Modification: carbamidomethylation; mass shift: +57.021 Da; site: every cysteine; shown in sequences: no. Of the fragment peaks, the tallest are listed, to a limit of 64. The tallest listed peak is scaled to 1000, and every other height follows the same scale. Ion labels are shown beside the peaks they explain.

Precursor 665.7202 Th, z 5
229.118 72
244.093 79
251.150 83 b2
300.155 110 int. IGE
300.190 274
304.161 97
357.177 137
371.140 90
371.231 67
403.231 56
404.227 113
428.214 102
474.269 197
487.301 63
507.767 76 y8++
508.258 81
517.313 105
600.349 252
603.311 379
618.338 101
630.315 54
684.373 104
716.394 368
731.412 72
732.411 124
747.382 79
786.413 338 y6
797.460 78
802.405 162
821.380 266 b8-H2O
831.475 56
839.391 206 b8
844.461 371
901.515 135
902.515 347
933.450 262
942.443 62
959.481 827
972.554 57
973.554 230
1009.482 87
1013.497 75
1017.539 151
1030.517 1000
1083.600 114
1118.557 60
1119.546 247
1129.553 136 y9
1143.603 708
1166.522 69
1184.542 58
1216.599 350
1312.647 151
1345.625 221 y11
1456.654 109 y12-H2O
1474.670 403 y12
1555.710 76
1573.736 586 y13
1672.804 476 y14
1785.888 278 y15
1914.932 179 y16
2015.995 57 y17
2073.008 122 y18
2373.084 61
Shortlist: {"LHAGETETIGENGTEIVVETDDIDHFGNRR": "99%"}
PTMs: none | Elemental formula: C139H218N42O53 | Calculated monoisotopic mass: 3323.5654 Da | Precursor mass error: -0.2 ppm | Backbone bonds with an ion: 13 of 29 | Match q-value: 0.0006 | Protein: DNA-directed RNA polymerase subunit beta (rpoB, A0ABY3Z409) | Protein positions: 334-363 | Stretches of unproven order: L1-H2, A3-T8, I9-N12, T20-D21, I23-D24, H25-R30

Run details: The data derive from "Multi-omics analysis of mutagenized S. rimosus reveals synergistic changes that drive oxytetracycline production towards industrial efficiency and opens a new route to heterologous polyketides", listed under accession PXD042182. Source organism: Streptomyces rimosus subsp. rimosus. Recorded for this sample: material: cells. Proteins were subjected to digestion with trypsin. The peptides were measured on Q Exactive HF. Fragments with a clear isotope pattern were recalculated as singly charged ions.